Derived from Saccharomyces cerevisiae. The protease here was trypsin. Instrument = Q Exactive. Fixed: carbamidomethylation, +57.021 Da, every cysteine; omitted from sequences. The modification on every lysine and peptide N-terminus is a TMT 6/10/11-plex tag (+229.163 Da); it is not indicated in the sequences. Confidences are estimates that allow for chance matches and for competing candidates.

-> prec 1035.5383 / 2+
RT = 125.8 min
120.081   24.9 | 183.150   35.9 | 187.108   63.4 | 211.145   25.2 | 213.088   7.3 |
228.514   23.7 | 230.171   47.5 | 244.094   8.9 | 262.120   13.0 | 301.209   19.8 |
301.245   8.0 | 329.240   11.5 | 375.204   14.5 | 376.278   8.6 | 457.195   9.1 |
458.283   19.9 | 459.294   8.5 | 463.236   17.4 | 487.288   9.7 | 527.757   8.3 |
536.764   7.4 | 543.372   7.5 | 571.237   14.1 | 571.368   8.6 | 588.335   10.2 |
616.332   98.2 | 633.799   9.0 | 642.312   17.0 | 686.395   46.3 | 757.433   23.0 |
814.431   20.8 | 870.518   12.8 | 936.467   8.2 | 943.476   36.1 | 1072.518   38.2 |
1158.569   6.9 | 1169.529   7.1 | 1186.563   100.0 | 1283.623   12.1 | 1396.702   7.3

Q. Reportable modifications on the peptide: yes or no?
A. No, there is none to report.

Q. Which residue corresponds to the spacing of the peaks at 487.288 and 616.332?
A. Subtraction gives 129.044, which matches the residue mass of glutamate (E) (129.043).

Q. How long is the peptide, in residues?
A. It has 16 residues.

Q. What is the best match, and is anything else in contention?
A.
1. AWEPTEENPIIFNLPA (prob. 99%)

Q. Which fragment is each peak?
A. [(120.08, "imm(F)"), (183.15, "int. PI-CO"), (187.11, "y2"), (211.15, "int. PI"), (230.17, "intact tag"), (244.09, "int. EN"), (262.12, "int. FN"), (301.21, "b1"), (375.20, "int. IFN"), (457.20, "int. EPTE"), (459.29, "a2"), (487.29, "b2"), (571.24, "int. PTEEN"), (588.34, "a3"), (616.33, "b3"), (814.43, "b5"), (943.48, "b6"), (1072.52, "b7"), (1158.57, "a8"), (1169.53, "b8-NH3"), (1186.56, "b8"), (1283.62, "b9"), (1396.70, "b10")]

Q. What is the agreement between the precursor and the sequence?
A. The error is -2.5 ppm, given a calculated m/z of 1035.5409.